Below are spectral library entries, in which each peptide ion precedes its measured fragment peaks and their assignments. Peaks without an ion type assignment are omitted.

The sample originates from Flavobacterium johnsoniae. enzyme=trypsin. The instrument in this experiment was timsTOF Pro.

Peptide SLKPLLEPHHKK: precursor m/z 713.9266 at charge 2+
mz=403.222, i=1, annotation=int(HHK)
mz=412.270, i=9, annotation=y3+
mz=426.267, i=1, annotation=b4+
mz=452.322, i=2, annotation=int(LKPL)
mz=500.277, i=1, annotation=int(PHHK)
mz=646.379, i=24, annotation=y5+
mz=652.443, i=4, annotation=b6+
mz=781.484, i=3, annotation=b7+
mz=888.492, i=3, annotation=y7+
mz=1001.581, i=3, annotation=y8+
mz=1015.603, i=3, annotation=b9+
mz=1098.643, i=60, annotation=y9+
mz=1124.654, i=1, annotation=a10+
mz=1152.668, i=1, annotation=b10+
mz=1226.740, i=42, annotation=y10+
mz=1426.854, i=100, annotation=p+
Probability correct: 99%

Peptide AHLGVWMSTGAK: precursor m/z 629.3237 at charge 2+
mz=209.104, i=6, annotation=b2+
mz=304.178, i=3, annotation=b3-H2O+
mz=322.189, i=18, annotation=b3+
mz=376.214, i=4, annotation=y4+
mz=450.282, i=3, annotation=a5+
mz=463.251, i=7, annotation=y5+
mz=478.269, i=8, annotation=b5+
mz=620.803, i=6, annotation=p-NH3++
mz=780.371, i=14, annotation=y7+
mz=918.446, i=6, annotation=y9-H2O+
mz=936.463, i=31, annotation=y9+
mz=1040.498, i=3, annotation=b10+
mz=1049.549, i=46, annotation=y10+
mz=1169.595, i=3, annotation=y11-NH3+
mz=1186.602, i=19, annotation=y11+
mz=1257.643, i=100, annotation=p+
Probability correct: 99%

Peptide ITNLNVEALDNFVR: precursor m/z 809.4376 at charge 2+
mz=329.184, i=21, annotation=b3+
mz=342.176, i=8, annotation=int(NLN)
mz=442.261, i=17, annotation=b4+
mz=539.290, i=8, annotation=b5-NH3+
mz=556.303, i=23, annotation=b5+
mz=638.345, i=32, annotation=b6-NH3+
mz=650.328, i=15, annotation=y5+
mz=655.377, i=27, annotation=b6+
mz=746.387, i=13, annotation=y6-NH3+
mz=763.407, i=18, annotation=y6+
mz=767.394, i=10, annotation=b7-NH3+
mz=784.423, i=11, annotation=b7+
mz=800.419, i=16, annotation=p-H2O++
mz=834.446, i=23, annotation=y7+
mz=838.437, i=7, annotation=b8-NH3+
mz=855.458, i=6, annotation=b8+
mz=945.482, i=5, annotation=y8-H2O+
mz=963.490, i=100, annotation=y8+
mz=1062.558, i=37, annotation=y9+
mz=1065.573, i=4, annotation=b10-H2O+
mz=1176.609, i=37, annotation=y10+
mz=1403.705, i=28, annotation=y12+
Probability correct: 99%